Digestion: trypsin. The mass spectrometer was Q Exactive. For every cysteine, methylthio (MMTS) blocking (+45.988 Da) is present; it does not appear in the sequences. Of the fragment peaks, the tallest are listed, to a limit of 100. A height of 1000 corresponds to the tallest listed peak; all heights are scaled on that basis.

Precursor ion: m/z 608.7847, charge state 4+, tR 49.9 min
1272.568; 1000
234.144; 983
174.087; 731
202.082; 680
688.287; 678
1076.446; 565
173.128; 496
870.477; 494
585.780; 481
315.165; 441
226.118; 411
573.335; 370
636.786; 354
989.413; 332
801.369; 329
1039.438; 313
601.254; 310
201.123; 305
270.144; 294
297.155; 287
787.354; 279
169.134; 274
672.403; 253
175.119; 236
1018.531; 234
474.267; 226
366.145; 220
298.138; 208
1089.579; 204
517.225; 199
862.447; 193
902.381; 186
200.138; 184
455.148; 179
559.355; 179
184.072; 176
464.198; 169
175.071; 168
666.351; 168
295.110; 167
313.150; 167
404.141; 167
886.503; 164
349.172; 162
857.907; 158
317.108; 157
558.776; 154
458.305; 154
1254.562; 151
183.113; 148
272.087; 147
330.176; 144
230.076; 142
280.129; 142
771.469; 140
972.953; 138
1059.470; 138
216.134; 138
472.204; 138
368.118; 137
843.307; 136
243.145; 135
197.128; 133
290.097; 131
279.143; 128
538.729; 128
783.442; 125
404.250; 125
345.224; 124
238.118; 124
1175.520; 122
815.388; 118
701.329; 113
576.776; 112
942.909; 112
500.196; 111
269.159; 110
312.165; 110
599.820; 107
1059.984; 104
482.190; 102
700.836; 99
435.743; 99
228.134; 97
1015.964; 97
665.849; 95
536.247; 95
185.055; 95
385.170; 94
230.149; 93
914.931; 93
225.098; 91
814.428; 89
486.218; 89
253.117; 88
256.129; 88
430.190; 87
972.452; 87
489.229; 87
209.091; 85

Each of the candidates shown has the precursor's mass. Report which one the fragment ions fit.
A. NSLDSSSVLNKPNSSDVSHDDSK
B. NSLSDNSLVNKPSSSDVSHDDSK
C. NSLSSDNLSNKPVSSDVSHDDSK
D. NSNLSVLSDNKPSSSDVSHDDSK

C, NSLSSDNLSNKPVSSDVSHDDSK.

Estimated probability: 99%
Fragment ions: internal PV-CO = 169.134, internal SL-CO = 173.128, a2 = 174.087, internal SS = 175.071, internal SL-H2O = 183.113, b2-H2O = 184.072, b2-NH3 = 185.055, internal PV = 197.128, internal NL-CO = 200.138, internal SL = 201.123, b2 = 202.082, y2-H2O = 216.134, internal SH = 225.098, internal NL = 228.134, internal DN = 230.076, y2 = 234.144, internal NK = 243.145, internal SSD-H2O = 272.087, internal SSD = 290.097, b3-H2O = 297.155, b3-NH3 = 298.138, internal SNK-H2O = 312.165, b3 = 315.165, internal SDN = 317.108, internal SNK = 330.176, y3 = 349.172, internal HDD = 368.118, b4-NH3 = 385.170, internal SSDN = 404.141, internal SDNL = 430.190, internal SHDD = 455.148, y4 = 464.198, b5-NH3 = 472.204, internal PVSSD = 486.218, b5 = 489.229, y10++ = 538.729, y5 = 601.254, y12++ = 636.786, y6 = 688.287, y13++ = 700.836, y7 = 787.354, y15++ = 801.369, y16++ = 857.907, y8 = 902.381, y17++ = 914.931, y18++ = 972.452, y18++ isotope = 972.953, y9 = 989.413, y19++ = 1015.964, y20++ = 1059.470, y10 = 1076.446, y11 = 1175.520, y12-H2O = 1254.562, y12 = 1272.568